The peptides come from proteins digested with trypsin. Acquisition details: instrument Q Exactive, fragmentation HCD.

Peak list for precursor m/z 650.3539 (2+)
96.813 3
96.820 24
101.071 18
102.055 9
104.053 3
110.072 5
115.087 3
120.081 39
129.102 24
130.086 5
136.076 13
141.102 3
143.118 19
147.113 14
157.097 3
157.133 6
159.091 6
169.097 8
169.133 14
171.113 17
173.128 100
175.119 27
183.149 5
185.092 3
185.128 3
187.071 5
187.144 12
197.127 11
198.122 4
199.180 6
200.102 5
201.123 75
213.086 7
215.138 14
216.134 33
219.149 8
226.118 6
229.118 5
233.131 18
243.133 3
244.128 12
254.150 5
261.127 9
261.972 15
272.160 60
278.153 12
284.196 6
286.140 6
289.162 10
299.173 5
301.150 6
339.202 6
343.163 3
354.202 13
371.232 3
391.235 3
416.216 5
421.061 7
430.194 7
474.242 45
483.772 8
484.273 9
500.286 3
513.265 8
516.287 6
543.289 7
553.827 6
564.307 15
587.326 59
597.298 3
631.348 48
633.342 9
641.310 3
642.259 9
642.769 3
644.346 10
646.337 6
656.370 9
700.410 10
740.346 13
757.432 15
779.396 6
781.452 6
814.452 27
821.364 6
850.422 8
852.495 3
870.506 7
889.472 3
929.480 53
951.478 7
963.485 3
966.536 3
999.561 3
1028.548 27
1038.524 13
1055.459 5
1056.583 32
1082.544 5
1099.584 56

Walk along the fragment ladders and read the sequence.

The neutral mass of the precursor (m/z 650.3539, 2+) is 1298.693 Da.

y ladder from the C-terminus, baseline water + proton = 19.018:
y1 175.119: +156.101 = R
y2 289.162: +114.043 = N
y4 474.242: +185.080 = a gap (could be A + N, or G + Q, in either order)
y5 587.326: +113.084 = L/I
y6 700.410: +113.084 = L/I
y7 814.452: +114.042 = N
y8 929.480: +115.028 = D
y9 1028.548: +99.068 = V
y10 1099.584: +71.036 = A
Final y -> MH+: 200.12 = a gap (could be L/I + S, or T + V, in either order)

b series, N-terminal end first, starting from the mass of a proton (1.007):
b2 201.123: +200.116 = a gap (could be L/I + S, or T + V, in either order)
b3 272.160: +71.037 = A
b4 371.232: +99.072 = V

From these steps alone: <200.116>AVDNLL<185.080>NR. I and L are not distinguished.

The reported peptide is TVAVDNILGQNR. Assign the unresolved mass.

200.116: TV, 200.116 by calculation
185.080: GQ, 185.080 by calculation
Total: 1298.694 Da calculated, 1298.693 Da from the precursor.

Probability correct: 0.99
Fragment ions: 101.071 imm(Q) | 143.118 int(VA-CO) | 171.113 int(VA) | 173.128 a2+ | 175.119 y1+ | 201.123 b2+ | 254.150 b3-H2O+ | 272.160 b3+ | 284.196 int(ILG) | 286.140 int(AVD) | 289.162 y2+ | 299.173 int(LGQ) | 343.163 int(DNI) | 371.232 b4+ | 474.242 y4+ | 587.326 y5+ | 700.410 y6+ | 814.452 y7+ | 929.480 y8+ | 1028.548 y9+ | 1099.584 y10+